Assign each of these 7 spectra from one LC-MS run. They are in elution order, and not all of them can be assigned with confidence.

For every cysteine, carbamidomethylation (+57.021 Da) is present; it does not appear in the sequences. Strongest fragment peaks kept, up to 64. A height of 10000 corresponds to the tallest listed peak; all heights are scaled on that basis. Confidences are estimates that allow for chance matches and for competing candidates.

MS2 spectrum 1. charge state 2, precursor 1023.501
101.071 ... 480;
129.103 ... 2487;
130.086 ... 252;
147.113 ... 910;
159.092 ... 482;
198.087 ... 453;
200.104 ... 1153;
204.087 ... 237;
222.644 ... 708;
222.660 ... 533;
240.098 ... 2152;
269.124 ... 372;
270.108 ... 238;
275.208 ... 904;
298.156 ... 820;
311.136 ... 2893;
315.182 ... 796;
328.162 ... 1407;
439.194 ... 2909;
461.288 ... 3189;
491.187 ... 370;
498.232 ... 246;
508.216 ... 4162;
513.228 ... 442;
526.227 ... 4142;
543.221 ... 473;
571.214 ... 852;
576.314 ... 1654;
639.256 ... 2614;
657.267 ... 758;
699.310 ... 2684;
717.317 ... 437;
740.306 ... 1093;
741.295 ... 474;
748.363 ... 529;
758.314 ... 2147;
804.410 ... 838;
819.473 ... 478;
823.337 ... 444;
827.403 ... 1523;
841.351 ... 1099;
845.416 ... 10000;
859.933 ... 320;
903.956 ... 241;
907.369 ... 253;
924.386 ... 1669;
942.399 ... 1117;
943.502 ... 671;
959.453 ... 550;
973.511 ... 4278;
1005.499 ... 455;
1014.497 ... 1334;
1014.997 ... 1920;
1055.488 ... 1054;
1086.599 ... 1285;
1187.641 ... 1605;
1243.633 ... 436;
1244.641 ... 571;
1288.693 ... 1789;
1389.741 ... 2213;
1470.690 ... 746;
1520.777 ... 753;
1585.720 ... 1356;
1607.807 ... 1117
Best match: [-17.0265]-QQAQSMTTTIKPGDDWKK
Confidence: almost certain, 99%
Other contenders: none
Modifications: cyclisation to pyroglutamate on the N-terminus
Fragment annotation: 845.416 (y7); 973.511 (y8); 508.216 (b5-H2O); 526.227 (b5); 461.288 (y3); 439.194 (b4); 311.136 (b3); 699.310 (internal PGDDWK); 639.256 (b6-H2O); 129.103 (y1-H2O); 1389.741 (y12); 240.098 (b2); 758.314 (b7); 1014.997 (prec-NH3(2+)); 1288.693 (y11); 576.314 (y4); 1187.641 (y10); 827.403 (y7-H2O); 328.162 (internal QAQ); 1585.720 (b15); 1014.497 (prec-H2O(2+)); 1086.599 (y9); 200.104 (internal QA); 942.399 (b9-H2O); 1607.807 (y14); 841.351 (b8-H2O); 740.306 (b7-H2O); 1055.488 (b10-H2O); 147.113 (y1); 275.208 (y2); 571.214 (internal PGDDW); 804.410 (y14(2+)); 315.182 (internal WK); 657.267 (b6); 1520.777 (y13); 1470.690 (b14); 748.363 (y6); 159.092 (immonium W); 101.071 (immonium Q); 741.295 (b7-NH3); 859.933 (y15-NH3(2+)); 130.086 (y1-NH3); 498.232 (a5); 903.956 (y16(2+)); 270.108 (internal PGD)

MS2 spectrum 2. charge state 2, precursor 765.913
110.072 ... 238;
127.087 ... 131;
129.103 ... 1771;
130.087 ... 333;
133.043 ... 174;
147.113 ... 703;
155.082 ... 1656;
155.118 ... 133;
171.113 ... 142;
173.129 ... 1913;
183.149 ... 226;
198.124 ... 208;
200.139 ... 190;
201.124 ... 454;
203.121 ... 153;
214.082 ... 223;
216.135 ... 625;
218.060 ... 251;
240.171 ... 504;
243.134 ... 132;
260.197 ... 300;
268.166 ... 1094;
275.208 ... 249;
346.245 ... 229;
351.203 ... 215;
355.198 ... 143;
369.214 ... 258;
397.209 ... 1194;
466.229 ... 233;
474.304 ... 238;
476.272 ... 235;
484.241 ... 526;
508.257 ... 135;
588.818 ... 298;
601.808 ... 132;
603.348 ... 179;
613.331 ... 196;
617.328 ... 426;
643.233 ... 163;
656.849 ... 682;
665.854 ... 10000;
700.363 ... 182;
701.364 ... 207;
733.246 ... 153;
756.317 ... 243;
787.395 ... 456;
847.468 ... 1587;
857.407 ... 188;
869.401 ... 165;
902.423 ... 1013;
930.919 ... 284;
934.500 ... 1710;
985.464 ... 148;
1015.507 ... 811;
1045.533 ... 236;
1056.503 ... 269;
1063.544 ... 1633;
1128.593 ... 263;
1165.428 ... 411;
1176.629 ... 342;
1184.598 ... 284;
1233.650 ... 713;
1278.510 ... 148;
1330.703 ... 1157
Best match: SIPGIESPFEQAKK
Confidence: almost certain, 99%
Other contenders: none
Modifications: none
Fragment annotation: 665.854 (y12(2+)); 173.129 (a2); 129.103 (y1-H2O); 934.500 (y8); 155.082 (internal PG); 1063.544 (y9); 847.468 (y7); 397.209 (internal PGIE); 1330.703 (y12); 268.166 (internal IPG); 1233.650 (y11); 147.113 (y1); 656.849 (y12-H2O(2+)); 484.241 (internal PGIES); 201.124 (b2); 617.328 (y11(2+)); 1176.629 (y10); 130.087 (y1-NH3); 588.818 (y10(2+)); 275.208 (y2); 474.304 (y4); 1045.533 (y9-H2O); 346.245 (y3); 701.364 (internal PFEQAK); 200.139 (internal AK); 603.348 (y5); 355.198 (b4); 171.113 (internal GI); 243.134 (internal IE); 127.087 (internal PG-CO)

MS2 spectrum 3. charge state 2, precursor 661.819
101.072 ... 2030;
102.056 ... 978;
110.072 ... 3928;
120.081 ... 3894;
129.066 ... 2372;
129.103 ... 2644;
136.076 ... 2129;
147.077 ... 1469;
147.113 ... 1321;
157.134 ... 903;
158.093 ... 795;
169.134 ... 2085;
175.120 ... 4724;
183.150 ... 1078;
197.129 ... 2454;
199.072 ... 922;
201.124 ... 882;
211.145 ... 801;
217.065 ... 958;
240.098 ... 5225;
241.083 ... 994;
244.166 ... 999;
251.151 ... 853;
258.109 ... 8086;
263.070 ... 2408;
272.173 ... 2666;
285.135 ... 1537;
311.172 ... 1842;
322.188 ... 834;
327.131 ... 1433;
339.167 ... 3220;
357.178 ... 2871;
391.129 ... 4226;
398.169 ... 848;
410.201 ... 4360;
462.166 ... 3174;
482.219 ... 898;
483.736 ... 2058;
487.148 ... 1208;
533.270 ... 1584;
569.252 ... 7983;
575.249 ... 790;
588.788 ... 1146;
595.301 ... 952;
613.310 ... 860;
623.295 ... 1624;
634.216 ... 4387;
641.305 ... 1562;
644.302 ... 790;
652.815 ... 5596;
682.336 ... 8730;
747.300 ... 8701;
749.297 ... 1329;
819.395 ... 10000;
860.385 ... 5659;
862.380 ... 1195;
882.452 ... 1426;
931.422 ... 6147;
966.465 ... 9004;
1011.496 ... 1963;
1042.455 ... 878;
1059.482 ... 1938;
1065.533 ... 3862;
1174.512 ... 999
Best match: QQ[+0.9840]VFHISCFR
Confidence: about even, 55%
Other contenders: Q[+0.9840]QVFHISCFR - about even, 40%
Too few site-determining ions to place the modification firmly.
Fragment annotation (best match): 819.395 (y6); 966.465 (y7); 682.336 (y5); 258.109 (b2); 569.252 (y4); 652.815 (prec-H2O(2+)); 240.098 (b2-H2O); 175.120 (y1); 410.201 (y6(2+)); 110.072 (immonium H); 120.081 (immonium F); 1065.533 (y8); 339.167 (b3-H2O); 357.178 (b3); 483.736 (y7(2+)); 101.072 (a1); 623.295 (b5-H2O); 533.270 (y8(2+)); 641.305 (b5); 285.135 (internal FH); 588.788 (y9-H2O(2+)); 241.083 (b2-NH3); 482.219 (y3); 201.124 (internal IS); 613.310 (a5); 251.151 (internal HI); 322.188 (y2); 158.093 (y1-NH3)

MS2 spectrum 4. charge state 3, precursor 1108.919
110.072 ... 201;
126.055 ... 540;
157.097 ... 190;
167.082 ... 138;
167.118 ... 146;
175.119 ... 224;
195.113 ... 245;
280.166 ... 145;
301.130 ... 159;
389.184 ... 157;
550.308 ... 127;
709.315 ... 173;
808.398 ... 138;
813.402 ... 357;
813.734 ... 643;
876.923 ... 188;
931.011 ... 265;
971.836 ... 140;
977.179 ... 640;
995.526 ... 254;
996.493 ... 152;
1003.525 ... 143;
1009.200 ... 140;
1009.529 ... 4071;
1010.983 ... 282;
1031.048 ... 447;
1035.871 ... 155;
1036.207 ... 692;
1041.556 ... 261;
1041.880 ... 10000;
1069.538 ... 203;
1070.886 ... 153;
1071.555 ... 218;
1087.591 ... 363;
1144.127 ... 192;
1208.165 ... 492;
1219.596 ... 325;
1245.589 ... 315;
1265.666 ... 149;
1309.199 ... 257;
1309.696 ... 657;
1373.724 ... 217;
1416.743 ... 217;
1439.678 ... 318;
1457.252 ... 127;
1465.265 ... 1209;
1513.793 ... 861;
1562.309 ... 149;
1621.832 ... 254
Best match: LSPPPSQSDQLLAESSSARPQLELHLRPQAA via the M+1 peak
Confidence: highly likely, 90%
Other contenders: none
Modifications: none
Fragment annotation: 1041.880 (y29(3+)); 1009.529 (y28(3+)); 1465.265 (y27(2+)); 1513.793 (y28(2+)); 1309.696 (y24(2+)+i); 1208.165 (y22(2+)); 1031.048 (y19(2+)); 1087.591 (y20(2+)); 931.011 (y17(2+)); 1309.199 (y24(2+)); 995.526 (y18(2+)); 1416.743 (y26(2+)); 110.072 (immonium H); 1144.127 (y21(2+)); 1070.886 (y30(3+)); 1562.309 (y29(2+)); 1265.666 (y23(2+)); 280.166 (b3-H2O)

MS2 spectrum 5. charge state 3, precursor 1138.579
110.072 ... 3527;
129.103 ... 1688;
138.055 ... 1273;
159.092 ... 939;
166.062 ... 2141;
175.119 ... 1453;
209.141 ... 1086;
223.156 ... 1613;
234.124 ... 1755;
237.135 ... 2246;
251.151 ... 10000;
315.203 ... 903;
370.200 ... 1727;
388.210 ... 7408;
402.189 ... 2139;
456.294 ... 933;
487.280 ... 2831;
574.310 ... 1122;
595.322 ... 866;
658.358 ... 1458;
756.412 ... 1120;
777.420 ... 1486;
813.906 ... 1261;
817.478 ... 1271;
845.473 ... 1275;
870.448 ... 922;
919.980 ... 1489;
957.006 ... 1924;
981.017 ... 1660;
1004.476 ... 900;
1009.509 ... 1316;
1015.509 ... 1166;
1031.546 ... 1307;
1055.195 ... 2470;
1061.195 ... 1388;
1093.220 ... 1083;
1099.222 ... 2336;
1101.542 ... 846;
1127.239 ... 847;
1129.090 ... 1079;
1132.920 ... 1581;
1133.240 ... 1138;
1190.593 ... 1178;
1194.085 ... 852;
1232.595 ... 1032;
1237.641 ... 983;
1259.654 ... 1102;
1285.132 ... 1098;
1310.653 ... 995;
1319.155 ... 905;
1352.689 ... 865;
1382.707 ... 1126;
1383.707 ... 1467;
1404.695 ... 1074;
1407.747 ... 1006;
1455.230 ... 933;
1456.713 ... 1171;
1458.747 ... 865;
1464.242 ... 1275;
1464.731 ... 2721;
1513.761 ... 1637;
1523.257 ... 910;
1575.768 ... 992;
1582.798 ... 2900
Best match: LHHVSSLAWLDEHTLVTTSHDASVKEWTIT
Confidence: highly likely, 90%
Other contenders: none
Modifications: none
Fragment annotation: 251.151 (b2); 388.210 (b3); 110.072 (immonium H); 487.280 (b4); 1055.195 (y28(3+)); 237.135 (internal HV); 370.200 (b3-H2O); 1513.761 (y27(2+)); 223.156 (a2); 919.980 (b16(2+)); 777.420 (y6); 1009.509 (y27(3+)); 1031.546 (b9); 845.473 (b8); 813.906 (b14(2+)); 1190.593 (b21(2+)); 1456.713 (y13-H2O); 574.310 (b5); 756.412 (b7-H2O); 1259.654 (b11); 1285.132 (y22(2+)); 209.141 (internal HV-CO); 1575.768 (y14); 159.092 (immonium W); 1455.230 (y26-H2O(2+)); 870.448 (b15(2+)); 1319.155 (b24(2+)); 315.203 (internal SVK)

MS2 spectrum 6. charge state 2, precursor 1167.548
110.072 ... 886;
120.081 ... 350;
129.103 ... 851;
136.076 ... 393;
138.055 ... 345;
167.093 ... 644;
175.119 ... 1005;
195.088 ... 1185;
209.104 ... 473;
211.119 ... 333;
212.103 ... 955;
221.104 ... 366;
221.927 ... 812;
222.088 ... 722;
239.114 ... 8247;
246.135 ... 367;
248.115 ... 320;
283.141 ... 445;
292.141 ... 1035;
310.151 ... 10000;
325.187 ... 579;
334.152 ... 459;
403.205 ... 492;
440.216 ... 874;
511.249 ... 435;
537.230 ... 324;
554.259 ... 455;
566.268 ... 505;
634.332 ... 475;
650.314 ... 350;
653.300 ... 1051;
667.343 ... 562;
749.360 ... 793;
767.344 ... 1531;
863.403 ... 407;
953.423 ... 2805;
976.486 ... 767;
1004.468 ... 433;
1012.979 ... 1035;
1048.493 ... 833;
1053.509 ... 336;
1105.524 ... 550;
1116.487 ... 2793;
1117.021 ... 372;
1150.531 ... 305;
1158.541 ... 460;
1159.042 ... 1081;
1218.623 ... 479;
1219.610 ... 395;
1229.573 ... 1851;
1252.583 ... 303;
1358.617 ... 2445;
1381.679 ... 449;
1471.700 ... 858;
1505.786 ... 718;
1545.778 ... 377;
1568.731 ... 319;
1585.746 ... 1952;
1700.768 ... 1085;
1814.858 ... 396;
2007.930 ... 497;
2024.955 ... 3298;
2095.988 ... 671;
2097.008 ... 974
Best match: THAPNLDNIELYWNSYNNR
Confidence: almost certain, 99%
Other contenders: none
Modifications: none
Fragment annotation: 310.151 (b3); 239.114 (b2); 2024.955 (y16); 953.423 (y7); 1116.487 (y8); 1358.617 (y10); 1585.746 (y12); 1229.573 (y9); 767.344 (y6); 1700.768 (y13); 1159.042 (prec-NH3(2+)); 653.300 (y5); 292.141 (b3-H2O); 1012.979 (y16(2+)); 175.119 (y1); 2097.008 (y17+i); 212.103 (internal PN); 110.072 (immonium H); 440.216 (internal PNLD); 1471.700 (y11); 1048.493 (y17(2+)); 749.360 (b7); 976.486 (b9); 2095.988 (y17); 325.187 (internal PNL); 667.343 (internal PNLDNI); 1105.524 (b10); 566.268 (y4); 2007.930 (y16-NH3); 403.205 (y3); 1218.623 (b11); 634.332 (b6); 209.104 (internal HA); 1158.541 (prec-H2O(2+)); 554.259 (internal PNLDN); 1381.679 (b12); 283.141 (internal APN); 1004.468 (y16-NH3(2+)); 863.403 (b8); 136.076 (immonium Y); 1117.021 (y18(2+)); 221.104 (b2-H2O); 211.119 (a2)

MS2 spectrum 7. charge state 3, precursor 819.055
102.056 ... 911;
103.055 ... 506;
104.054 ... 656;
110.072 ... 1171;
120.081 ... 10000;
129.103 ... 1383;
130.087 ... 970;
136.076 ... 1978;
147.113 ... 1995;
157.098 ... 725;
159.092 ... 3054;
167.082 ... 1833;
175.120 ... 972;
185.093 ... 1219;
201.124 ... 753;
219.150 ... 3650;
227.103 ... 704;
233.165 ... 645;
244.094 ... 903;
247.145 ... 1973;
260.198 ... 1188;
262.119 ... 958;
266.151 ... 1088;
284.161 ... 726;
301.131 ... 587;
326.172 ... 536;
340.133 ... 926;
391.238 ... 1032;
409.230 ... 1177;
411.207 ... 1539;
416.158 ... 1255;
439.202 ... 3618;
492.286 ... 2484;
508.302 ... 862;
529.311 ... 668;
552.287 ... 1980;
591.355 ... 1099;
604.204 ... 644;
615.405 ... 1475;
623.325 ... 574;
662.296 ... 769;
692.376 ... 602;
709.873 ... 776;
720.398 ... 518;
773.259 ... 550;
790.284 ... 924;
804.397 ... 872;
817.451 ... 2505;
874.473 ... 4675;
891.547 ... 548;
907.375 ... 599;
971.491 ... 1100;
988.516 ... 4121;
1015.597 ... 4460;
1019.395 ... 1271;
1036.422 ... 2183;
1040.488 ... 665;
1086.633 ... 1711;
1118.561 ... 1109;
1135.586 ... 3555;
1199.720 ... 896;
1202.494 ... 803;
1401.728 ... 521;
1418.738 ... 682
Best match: FVWNDMNEPSVFNGPEVTMLK via the M+1 peak
Confidence: highly likely, 90%
Other contenders: none
Modifications: none
Fragment annotation: 120.081 (immonium F); 874.473 (y8); 988.516 (y9); 219.150 (a2); 1135.586 (y10); 159.092 (immonium W); 817.451 (y7); 492.286 (y4); 1036.422 (b8); 147.113 (y1); 247.145 (b2); 167.082 (internal PS-H2O); 129.103 (y1-H2O); 1019.395 (b8-NH3); 416.158 (internal WND); 185.093 (internal PS); 260.198 (y2); 409.230 (y7(2+)); 1118.561 (y10-NH3); 971.491 (y9-NH3); 591.355 (y5); 266.151 (internal PSV-H2O); 391.238 (y3); 130.087 (y1-NH3); 262.119 (internal FN); 102.056 (immonium E); 244.094 (internal NE); 1202.494 (b10-H2O); 709.873 (y13(2+)); 662.296 (b5); 201.124 (internal VT); 284.161 (internal PSV); 157.098 (internal PS-CO); 227.103 (internal EP); 1418.738 (y13); 104.054 (immonium M); 907.375 (b7); 301.131 (internal WN); 326.172 (internal PEV); 720.398 (y6)

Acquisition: The material is from Homo sapiens. Sample conditions: material: bladder tissue; method: LC-MS/MS, Q Exactive HF. Fragment ions were generated by HCD.